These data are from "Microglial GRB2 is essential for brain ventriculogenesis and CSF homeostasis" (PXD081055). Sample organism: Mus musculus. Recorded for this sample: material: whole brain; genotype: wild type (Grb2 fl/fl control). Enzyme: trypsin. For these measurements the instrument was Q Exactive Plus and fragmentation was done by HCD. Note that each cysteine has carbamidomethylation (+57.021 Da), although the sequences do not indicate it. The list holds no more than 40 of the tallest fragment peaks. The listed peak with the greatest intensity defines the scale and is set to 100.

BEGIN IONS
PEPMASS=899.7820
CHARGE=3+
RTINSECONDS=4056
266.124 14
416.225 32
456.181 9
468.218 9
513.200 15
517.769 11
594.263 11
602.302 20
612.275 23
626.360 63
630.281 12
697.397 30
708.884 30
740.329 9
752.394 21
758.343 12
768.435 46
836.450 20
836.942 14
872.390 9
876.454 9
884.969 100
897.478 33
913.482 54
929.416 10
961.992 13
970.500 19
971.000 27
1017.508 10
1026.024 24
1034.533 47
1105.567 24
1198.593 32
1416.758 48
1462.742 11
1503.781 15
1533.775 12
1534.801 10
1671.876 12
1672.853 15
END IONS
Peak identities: 416.225 = y4 | 626.360 = y6 +PL | 697.397 = y7 +A | 768.435 = y8 +A | 897.478 = y9 +E | 1034.533 = y10 +H | 517.769 = y10++ | 1105.567 = y11 +A | 1416.758 = y14 +PTL | 708.884 = y14++ | 1503.781 = y15 +S | 752.394 = y15++ | 1671.876 = y17 +PA | 836.450 = y17++ | 884.969 = y18++ +P | 913.482 = y19++ +G | 970.500 = y20++ +N | 630.281 = b9 | 758.343 = b10 +Q | 872.390 = b11 +N | 929.416 = b12 +G | 1017.508 = y10-NH3 | 876.454 = y18-NH3++ | 961.992 = y20-NH3++ | 1026.024 = y21-NH3++ | 456.181 = b7-H2O | 513.200 = b8-H2O | 612.275 = b9-H2O | 740.329 = b10-H2O | 971.000 = y20++ isotope
Ranking:
1) AGSGSGGGVQNGPPASPTLAHEAAPLPSGR (0.90)
Chemical formula: C113H181N37O40
Matched intensity: 84%
Cleavages seen: 14 of 29
Source protein: MAP/microtubule affinity-regulating kinase 4 (Mark4, Q8CIP4)
Position in protein: 579-608
Species: Mus musculus
Measured neutral mass: 2696.324 Da